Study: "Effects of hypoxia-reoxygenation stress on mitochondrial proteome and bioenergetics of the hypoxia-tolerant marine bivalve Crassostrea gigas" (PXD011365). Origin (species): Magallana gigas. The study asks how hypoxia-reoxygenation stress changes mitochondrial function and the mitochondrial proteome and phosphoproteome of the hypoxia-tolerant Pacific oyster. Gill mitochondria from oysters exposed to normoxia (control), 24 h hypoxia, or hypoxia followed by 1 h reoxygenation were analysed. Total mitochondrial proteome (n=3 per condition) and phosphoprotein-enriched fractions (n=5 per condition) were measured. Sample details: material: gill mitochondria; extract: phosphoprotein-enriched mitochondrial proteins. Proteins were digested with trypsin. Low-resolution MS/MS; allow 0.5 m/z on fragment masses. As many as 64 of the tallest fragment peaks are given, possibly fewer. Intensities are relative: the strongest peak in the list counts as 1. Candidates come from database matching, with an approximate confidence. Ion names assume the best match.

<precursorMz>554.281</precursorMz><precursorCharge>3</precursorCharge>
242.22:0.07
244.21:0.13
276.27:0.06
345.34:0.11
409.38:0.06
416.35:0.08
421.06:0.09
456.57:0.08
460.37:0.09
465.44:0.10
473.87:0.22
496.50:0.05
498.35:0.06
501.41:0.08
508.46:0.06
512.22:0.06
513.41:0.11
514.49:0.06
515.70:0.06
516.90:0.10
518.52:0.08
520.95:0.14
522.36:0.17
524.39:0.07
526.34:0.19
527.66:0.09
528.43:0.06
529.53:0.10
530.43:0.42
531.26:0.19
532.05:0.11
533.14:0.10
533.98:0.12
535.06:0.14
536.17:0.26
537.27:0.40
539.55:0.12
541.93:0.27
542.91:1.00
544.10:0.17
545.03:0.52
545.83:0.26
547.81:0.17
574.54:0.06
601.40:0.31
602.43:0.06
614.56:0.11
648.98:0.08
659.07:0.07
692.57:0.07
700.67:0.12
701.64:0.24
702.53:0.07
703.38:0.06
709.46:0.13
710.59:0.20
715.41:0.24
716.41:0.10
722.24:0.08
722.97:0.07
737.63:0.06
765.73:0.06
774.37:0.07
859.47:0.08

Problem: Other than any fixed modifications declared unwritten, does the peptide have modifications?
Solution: No, there is none to report.

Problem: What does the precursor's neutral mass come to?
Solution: The m/z less the proton mass (1.00728), all multiplied by 3, is 1659.821 Da.

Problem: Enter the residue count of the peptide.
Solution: It has 15 residues.

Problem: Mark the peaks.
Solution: 242.22 b2, 244.21 y2, 345.34 y3, 409.38 b7++, 416.35 y4, 460.37 b4, 473.87 b8++, 530.43 y5, 531.26 y5 iso1, 574.54 b5, 601.40 y6, 602.43 y6 iso1, 659.07 b12++, 709.46 b13++, 710.59 y13++, 715.41 y7, 716.41 y7 iso1, 774.37 y14++

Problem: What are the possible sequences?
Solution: IKAFNENENANATPK, probability 0.99

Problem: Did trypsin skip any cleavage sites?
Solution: Yes, 1; the enzyme did not cut after K2.

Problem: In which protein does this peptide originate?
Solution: Chromo domain-containing protein (A0A8W8N0M4), residues 55 to 69; it is shared, with other genes numbering 3.